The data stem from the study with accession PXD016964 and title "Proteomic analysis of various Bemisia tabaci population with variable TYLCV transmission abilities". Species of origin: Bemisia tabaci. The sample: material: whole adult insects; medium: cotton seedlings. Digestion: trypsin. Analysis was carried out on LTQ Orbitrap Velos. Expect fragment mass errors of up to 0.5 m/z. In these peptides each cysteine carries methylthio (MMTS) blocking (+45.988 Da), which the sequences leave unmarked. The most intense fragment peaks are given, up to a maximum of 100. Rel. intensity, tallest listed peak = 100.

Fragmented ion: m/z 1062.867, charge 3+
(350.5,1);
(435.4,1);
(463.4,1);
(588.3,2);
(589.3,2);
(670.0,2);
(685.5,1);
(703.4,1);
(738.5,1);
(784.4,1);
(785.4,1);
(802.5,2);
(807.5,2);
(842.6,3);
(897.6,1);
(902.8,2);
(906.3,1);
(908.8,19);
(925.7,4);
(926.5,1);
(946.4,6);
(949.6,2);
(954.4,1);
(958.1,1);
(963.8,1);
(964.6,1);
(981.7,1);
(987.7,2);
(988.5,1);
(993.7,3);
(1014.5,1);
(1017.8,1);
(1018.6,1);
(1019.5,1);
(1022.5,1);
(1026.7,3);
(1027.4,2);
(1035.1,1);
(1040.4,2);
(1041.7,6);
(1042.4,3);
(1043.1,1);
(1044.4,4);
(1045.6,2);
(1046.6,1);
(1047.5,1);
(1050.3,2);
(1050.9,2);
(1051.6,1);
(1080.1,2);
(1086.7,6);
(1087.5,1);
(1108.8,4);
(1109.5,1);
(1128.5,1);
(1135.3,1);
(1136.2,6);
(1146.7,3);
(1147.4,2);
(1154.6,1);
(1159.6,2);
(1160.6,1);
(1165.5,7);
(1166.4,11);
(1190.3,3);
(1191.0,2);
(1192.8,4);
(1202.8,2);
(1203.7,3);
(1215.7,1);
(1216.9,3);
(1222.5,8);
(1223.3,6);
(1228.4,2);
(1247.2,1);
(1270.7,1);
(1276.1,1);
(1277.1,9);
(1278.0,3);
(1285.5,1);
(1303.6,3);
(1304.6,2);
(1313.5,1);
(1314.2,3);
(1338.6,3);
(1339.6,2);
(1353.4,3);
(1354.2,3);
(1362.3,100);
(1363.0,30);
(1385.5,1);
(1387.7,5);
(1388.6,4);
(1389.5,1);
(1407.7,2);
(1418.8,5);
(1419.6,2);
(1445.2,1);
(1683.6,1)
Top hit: EGYIPGNALVADSSKPFTPLSSFGNSFLNR at M+1 (fairly confident)
PTMs: none
Calculated mass: 3184.5829 Da
Share of listed intensity explained: 47%
Taxon: Bemisia tabaci
Observed mass: 3185.579 Da (M+1 peak)
Assigned peaks: y9+ 1041.7 | y12+ 1338.6 | y15++ 842.6 | y18++ 993.7 | y20++ 1086.7 | y21++ 1136.2 | y22++ 1192.8 | y23++ 1228.4 | y26++ 1362.3 | y26+++ 908.8 | y27++ 1418.8 | y27+++ 946.4 | b23++ 1190.3 | y24-NH3++ 1277.1 | y26-H2O++ 1353.4 | y12+ isotope 1339.6